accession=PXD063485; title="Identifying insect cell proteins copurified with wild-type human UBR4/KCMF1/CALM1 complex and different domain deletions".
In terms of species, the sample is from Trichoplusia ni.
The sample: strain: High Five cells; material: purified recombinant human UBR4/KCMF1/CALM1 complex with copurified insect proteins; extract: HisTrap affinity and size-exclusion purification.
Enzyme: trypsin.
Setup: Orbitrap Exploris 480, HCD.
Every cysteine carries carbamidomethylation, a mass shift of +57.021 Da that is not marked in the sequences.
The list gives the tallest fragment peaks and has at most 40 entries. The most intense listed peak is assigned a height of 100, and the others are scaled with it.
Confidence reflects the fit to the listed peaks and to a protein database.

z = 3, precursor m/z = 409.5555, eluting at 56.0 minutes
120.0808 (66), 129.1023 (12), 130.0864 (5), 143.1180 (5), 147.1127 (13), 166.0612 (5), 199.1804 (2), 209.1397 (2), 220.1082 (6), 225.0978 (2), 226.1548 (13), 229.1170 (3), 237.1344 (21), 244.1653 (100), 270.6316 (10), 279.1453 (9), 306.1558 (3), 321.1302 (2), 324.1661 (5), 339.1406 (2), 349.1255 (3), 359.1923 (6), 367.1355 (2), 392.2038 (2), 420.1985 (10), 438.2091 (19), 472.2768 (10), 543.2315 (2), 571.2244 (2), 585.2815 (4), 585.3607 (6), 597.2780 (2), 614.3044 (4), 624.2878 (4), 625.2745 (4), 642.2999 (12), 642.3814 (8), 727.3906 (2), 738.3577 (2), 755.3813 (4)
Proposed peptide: VHSNFGLIDPK
Probability: 0.99
Chemical formula: C56H87N15O16 | Error: -0.7 ppm | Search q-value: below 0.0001 | Protein: Protein 4.1 homolog isoform X1 (LOC113494423, A0A7E5VJS5)
Labelled peaks: 147.1127 is y1; 244.1653 is y2; 359.1923 is y3; 472.2768 is y4; 585.3607 is y5; 642.3814 is y6; 237.1344 is b2; 324.1661 is b3; 438.2091 is b4; 585.2815 is b5; 642.2999 is b6; 755.3813 is b7; 129.1023 is y1-H2O; 130.0864 is y1-NH3; 226.1548 is y2-H2O; 306.1558 is b3-H2O; 420.1985 is b4-H2O; 624.2878 is b6-H2O; 625.2745 is b6-NH3; 738.3577 is b7-NH3; 209.1397 is a2; 614.3044 is a6; 727.3906 is a7; 225.0978 is internal HS; 229.1170 is internal ID; 321.1302 is internal HSN-H2O; 339.1406 is internal HSN; 120.0808 is F immonium